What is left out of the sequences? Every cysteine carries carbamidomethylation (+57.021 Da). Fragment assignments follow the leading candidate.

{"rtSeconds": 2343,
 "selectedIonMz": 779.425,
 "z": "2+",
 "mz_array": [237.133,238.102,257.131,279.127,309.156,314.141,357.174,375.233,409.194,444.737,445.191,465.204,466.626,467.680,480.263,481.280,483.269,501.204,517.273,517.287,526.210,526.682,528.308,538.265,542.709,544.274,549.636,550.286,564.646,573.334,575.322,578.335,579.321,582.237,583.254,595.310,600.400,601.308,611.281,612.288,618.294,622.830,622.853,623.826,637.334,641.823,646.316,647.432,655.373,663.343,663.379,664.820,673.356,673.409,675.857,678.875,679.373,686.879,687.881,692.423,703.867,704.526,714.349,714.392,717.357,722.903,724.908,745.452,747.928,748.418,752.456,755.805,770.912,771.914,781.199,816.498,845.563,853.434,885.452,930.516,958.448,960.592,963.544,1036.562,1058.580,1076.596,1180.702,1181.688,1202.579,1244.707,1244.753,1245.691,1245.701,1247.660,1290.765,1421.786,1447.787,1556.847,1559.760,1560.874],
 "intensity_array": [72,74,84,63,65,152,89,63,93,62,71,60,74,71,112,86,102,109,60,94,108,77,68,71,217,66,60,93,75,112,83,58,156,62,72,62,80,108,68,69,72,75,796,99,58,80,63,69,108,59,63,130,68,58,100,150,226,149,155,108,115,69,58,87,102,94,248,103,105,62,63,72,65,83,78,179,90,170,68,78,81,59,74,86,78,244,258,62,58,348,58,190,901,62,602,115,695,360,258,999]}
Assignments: y3+ +VTR 375.233, y7+ 745.452, y8+ +A 816.498, y9+ +M[+15.9949] 963.544, y10+ +L 1076.596, y12+ +PA 1244.707, y12++ 622.853, y13++ +Q 686.879, b3+ +NAQ 314.141, b6+ +PAL 595.310, y10-H2O+ 1058.580, y12-CH4SO+ 1180.702, b5-NH3+ 465.204, prec-NH3++ 770.912
Best candidate: NAQPALM[+15.9949]AVSLAVTR
How sure: firm
Next best: nothing close
Mods: oxidation on M7
Chemical formula: C66H116N20O21S
Monoisotopic mass: 1556.8345 Da
Share of listed intensity explained: 19%
From protein: Malonyl CoA-acyl carrier protein transacylase (CCNA_01746, A0A0H3C853)
Species: Caulobacter vibrioides
Order not shown by the fragments: N1-A2, P4-A5, V9-A12, V13-R15

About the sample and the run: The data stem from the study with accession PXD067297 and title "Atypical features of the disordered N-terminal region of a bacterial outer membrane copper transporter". Taxon: Caulobacter vibrioides NA1000. Sample details: strain: NA1000; medium: PYE. The peptides come from proteins digested with trypsin. Data were collected on timsTOF Pro.